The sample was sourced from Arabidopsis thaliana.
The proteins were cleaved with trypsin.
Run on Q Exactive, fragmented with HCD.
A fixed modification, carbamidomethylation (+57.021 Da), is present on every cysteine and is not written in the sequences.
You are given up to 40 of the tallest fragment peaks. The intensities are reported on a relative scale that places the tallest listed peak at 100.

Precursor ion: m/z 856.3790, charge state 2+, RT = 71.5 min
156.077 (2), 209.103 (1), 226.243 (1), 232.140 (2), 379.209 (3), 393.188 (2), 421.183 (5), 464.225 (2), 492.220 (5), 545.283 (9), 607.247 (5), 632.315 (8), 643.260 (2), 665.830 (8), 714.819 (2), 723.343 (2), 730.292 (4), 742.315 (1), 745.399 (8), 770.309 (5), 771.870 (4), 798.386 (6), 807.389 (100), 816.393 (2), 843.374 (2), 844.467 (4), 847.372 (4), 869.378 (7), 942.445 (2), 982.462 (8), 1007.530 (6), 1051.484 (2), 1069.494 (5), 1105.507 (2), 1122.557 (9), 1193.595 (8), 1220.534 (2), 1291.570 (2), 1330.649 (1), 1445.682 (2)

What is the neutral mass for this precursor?
Subtract 1.00728 from the m/z and multiply the result by 2: 1710.743 Da.

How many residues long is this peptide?
The peptide is 15 residues long.

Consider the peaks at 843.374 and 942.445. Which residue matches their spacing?
The spacing of 99.071 matches valine (V), whose residue mass is 99.068.

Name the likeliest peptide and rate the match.
APDHADYVISPS[+79.9663]FGR
Posterior probability: 99%

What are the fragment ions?
209.103 [internal-HA], 232.140 [y2], 379.209 [y3], 393.188 [a4], 421.183 [b4], 464.225 [a5], 492.220 [b5], 545.283 [y5-H3PO4], 607.247 [b6], 632.315 [y6-H3PO4], 643.260 [y5], 665.830 [y12-H3PO4^2], 714.819 [y12^2], 723.343 [y13-H3PO4^2], 730.292 [y6], 742.315 [a7], 745.399 [y7-H3PO4], 770.309 [b7], 771.870 [y14-H3PO4^2], 807.389 [parent-H3PO4^2], 843.374 [y7], 844.467 [y8-H3PO4], 847.372 [parent-H2O^2], 869.378 [b8], 942.445 [y8], 982.462 [b9], 1007.530 [y9-H3PO4], 1051.484 [b10-H2O], 1069.494 [b10], 1105.507 [y9], 1122.557 [y10-H3PO4], 1193.595 [y11-H3PO4], 1220.534 [y10], 1291.570 [y11], 1330.649 [y12-H3PO4], 1445.682 [y13-H3PO4]

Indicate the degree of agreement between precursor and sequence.
Since the calculated m/z is 856.3774, the error works out to +1.8 ppm.

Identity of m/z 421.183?
That's b4 at m/z 421.183, in other words the first 4 residues (APDH), charge 1+.

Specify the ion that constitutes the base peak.
It is parent-H3PO4^2 at m/z 807.389: the whole peptide after loss of phosphoric acid.